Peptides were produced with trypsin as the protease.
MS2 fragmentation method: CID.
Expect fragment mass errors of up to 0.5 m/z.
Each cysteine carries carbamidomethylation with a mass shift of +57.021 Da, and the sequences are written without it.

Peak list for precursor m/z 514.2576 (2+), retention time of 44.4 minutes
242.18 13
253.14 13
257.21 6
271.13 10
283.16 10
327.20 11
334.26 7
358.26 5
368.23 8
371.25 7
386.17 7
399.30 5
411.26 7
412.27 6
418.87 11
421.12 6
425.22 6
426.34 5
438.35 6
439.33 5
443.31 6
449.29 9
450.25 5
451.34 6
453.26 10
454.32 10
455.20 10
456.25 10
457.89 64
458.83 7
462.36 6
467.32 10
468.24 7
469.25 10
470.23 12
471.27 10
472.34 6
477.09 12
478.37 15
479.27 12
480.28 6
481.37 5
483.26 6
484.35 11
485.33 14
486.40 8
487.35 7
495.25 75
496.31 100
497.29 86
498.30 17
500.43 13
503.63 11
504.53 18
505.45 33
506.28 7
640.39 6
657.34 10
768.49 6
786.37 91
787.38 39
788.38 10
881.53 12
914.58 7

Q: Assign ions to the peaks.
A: 657.34 -> y5 | 786.37 -> y6 +E | 242.18 -> b2 +QL | 371.25 -> b3 +E | 881.53 -> b7 | 640.39 -> y5-17 | 505.45 -> precursor-18^2 | 787.38 -> y6 iso1

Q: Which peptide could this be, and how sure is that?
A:
* QLESFYIQ (90%)

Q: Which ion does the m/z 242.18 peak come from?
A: m/z 242.18 corresponds to b2, i.e. the first 2 residues (QL), charge 1+.

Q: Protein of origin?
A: Beta-hexosaminidase subunit alpha (HEXA, P06865), residues 350 to 357.